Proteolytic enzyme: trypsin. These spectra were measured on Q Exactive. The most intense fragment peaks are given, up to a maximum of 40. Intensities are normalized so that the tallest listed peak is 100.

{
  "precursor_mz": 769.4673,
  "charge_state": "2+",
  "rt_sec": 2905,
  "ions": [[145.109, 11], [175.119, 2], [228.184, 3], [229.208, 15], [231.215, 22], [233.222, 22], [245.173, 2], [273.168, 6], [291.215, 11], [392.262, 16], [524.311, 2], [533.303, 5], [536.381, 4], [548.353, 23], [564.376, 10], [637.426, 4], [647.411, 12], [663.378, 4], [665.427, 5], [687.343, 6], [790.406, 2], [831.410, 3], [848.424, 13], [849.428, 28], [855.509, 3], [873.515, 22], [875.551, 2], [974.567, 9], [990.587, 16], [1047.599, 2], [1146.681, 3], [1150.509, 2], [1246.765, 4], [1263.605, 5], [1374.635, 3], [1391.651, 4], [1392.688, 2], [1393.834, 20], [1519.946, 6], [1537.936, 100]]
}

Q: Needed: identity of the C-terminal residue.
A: K, that is, lysine.

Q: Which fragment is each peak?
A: y1 +K[+144.1021] at 291.215, y2 +T at 392.262, y4 +GV at 548.353, y5 +D at 663.378, y7 +PL at 873.515, y8 +T at 974.567, y9 +K[+144.1021] at 1246.765, b2 +[+144.1021]-FK[+144.1021] at 564.376, b3 +T at 665.427, b5 +PL at 875.551, b6 +D at 990.587, b7 +G at 1047.599, b7++ at 524.311, b8 +V at 1146.681, y7-H2O at 855.509, b3-H2O at 647.411, a2 at 536.381, a3 at 637.426, p at 1537.936, cleaved tag at 145.109

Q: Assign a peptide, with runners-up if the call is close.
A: [+144.1021]-FK[+144.1021]TPLDGVTK[+144.1021] (99%)

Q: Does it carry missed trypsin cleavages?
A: The chain stayed uncut after K2, which makes 1.

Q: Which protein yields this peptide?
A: Glutamate--tRNA ligase (gltX, Q5F5J8), residues 147 to 156.

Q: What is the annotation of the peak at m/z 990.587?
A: Peak m/z 990.587 -> b6: the first 6 residues (FKTPLD), charge 1+.